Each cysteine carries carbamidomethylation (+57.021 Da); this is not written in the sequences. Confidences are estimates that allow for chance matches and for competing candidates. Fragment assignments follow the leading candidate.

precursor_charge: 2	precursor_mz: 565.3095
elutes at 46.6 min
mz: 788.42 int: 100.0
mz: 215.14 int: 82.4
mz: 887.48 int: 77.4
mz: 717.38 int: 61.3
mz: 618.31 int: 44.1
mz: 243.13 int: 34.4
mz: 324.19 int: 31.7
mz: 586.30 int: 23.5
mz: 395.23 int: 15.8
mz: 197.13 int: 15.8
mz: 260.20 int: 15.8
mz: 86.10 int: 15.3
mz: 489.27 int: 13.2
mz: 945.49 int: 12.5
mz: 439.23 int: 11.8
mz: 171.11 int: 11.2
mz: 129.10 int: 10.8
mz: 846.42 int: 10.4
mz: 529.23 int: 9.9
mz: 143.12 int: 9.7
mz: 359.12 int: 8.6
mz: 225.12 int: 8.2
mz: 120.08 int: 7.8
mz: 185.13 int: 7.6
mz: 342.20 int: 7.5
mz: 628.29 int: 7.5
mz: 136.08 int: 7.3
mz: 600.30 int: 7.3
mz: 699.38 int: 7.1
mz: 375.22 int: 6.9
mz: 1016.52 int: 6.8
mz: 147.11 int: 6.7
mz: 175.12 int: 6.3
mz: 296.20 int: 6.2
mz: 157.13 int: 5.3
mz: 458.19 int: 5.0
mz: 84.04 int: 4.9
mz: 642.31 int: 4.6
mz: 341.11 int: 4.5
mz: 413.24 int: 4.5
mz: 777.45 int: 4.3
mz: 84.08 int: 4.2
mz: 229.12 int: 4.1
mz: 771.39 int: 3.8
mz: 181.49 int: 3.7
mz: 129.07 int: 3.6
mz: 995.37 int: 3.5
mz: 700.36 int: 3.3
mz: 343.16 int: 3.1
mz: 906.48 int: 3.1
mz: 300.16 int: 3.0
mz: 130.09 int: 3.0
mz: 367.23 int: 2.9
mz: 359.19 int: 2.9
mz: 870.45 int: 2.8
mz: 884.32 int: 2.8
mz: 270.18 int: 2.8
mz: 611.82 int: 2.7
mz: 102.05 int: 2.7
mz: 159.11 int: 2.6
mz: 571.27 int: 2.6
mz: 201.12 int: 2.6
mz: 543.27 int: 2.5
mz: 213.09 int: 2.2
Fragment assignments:
* 147.11 = y1+
* 260.20 = y2+
* 375.22 = y3+
* 489.27 = y4+
* 618.31 = y5+
* 717.38 = y6+
* 359.19 = y6++
* 788.42 = y7+
* 887.48 = y8+
* 243.13 = b2+
* 342.20 = b3+
* 413.24 = b4+
* 129.10 = y1-H2O+
* 130.09 = y1-NH3+
* 600.30 = y5-H2O+
* 771.39 = y7-NH3+
* 870.45 = y8-NH3+
* 225.12 = b2-H2O+
* 324.19 = b3-H2O+
* 395.23 = b4-H2O+
* 102.05 = a1+
* 215.14 = a2+
* 143.12 = int VA-CO
* 171.11 = int VA
* 201.12 = int VE-CO
* 229.12 = int VE
* 270.18 = int VAV
* 300.16 = int AVE
* 341.11 = int END-H2O
* 343.16 = int VEN
* 359.12 = int END
* 458.19 = int VEND
* 84.04 = Imm-E-H2O
* 84.08 = Imm-K-NH3
* 86.10 = Imm-L/I
Candidates, best first:
  EIVAVENDIK - 0.99
Molecular formula: C49H84N12O18 | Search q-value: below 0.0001 | From protein: Inner membrane complex protein IMC2A (IMC2A, S8G6H2) | Location: 964-973 | Organism: Toxoplasma gondii

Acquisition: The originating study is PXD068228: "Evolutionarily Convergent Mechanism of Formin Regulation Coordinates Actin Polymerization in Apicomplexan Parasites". Sampled organism(s): Toxoplasma gondii ME49. The digestion used trypsin. Source instrument: Orbitrap Eclipse.